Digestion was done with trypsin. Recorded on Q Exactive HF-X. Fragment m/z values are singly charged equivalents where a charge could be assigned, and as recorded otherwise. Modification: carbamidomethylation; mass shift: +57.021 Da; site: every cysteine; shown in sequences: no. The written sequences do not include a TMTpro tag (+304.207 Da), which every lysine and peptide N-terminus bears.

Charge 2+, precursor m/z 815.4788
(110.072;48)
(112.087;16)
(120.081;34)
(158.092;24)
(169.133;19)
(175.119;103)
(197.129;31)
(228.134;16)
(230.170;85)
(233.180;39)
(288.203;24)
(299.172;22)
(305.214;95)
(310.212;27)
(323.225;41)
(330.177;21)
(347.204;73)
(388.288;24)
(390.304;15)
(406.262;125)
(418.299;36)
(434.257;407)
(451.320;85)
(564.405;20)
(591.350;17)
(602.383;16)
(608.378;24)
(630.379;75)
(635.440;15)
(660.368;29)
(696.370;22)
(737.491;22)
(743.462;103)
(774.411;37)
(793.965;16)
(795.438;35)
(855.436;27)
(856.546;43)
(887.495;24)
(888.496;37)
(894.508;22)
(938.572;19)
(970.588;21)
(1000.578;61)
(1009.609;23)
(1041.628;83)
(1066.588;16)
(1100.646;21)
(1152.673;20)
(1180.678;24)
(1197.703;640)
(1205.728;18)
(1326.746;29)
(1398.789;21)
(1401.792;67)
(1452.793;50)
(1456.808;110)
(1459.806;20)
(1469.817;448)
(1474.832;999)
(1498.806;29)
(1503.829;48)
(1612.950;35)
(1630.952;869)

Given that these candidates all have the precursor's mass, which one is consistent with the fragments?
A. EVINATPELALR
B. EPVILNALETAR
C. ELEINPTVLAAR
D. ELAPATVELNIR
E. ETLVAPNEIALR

B; EPVILNALETAR.

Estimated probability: 99%
Ion assignments: y1+ 175.119, y3+ 347.204, y6+ 660.368, y7+ 774.411, y8+ 887.495, y9+ 1000.578, b1+ 434.257, b3+ 630.379, b4+ 743.462, b5+ 856.546, b6+ 970.588, b7+ 1041.628, y1-NH3+ 158.092, y3-NH3+ 330.177, a1+ 406.262, a3+ 602.383, internal-LNA 299.172, internal-PVI 310.212, internal-PVILNA 608.378, imm. R-NH3 112.087, cleaved tag 305.214